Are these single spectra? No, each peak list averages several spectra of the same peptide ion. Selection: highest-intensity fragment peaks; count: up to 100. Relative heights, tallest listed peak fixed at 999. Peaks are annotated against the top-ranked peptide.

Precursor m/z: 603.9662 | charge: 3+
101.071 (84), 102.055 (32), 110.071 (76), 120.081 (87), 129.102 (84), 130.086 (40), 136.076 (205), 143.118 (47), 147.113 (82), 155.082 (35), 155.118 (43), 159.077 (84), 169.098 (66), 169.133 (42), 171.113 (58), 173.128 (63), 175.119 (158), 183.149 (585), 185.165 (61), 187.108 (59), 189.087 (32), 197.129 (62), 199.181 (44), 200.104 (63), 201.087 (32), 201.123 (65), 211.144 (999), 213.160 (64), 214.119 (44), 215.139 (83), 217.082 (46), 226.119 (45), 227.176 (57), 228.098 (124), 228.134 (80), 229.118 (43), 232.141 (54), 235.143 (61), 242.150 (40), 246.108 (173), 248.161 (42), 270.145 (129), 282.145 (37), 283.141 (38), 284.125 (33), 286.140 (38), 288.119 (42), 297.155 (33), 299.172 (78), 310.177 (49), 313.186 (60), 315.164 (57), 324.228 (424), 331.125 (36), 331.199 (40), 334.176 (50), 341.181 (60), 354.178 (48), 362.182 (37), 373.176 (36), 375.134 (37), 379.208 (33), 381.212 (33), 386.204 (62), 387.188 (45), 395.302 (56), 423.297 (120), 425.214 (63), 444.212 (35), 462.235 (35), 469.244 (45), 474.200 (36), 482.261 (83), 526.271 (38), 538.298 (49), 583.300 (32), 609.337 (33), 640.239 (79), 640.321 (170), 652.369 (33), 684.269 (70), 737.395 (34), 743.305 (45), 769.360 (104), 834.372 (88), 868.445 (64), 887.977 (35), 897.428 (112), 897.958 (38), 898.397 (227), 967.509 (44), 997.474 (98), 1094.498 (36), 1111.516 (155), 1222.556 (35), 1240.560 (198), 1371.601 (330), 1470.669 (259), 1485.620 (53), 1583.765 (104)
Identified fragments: [(102.055, "immonium E"), (120.081, "immonium F"), (175.119, "y1"), (183.149, "a2"), (185.165, "internal IV-CO"), (199.181, "internal LI-CO"), (201.123, "internal VE-CO"), (211.144, "b2"), (213.160, "internal IV"), (214.119, "internal NV"), (227.176, "internal LI"), (229.118, "internal VE"), (232.141, "y2"), (324.228, "b3"), (362.182, "y3-NH3"), (379.208, "y3"), (395.302, "a4"), (423.297, "b4"), (583.300, "y5"), (640.321, "y6"), (769.360, "y7"), (997.474, "y9"), (1094.498, "y10-NH3"), (1111.516, "y10"), (1222.556, "y11-H2O"), (1240.560, "y11")]
Best hit: PLIVM[+15.9949]ENVEEGGFFGR [99%]
Modifications: oxidation on M5 | Elemental formula: C81H124N20O25S | Protein match: D-alanyl-D-alanine carboxypeptidase DacC (dacC, P08506) | Residues: 367-382 | Organism: Escherichia coli | Order not shown by the fragments: P1-L2, V8-E9, G12-F13

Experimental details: Species of origin: Escherichia coli. Fragmentation used: HCD.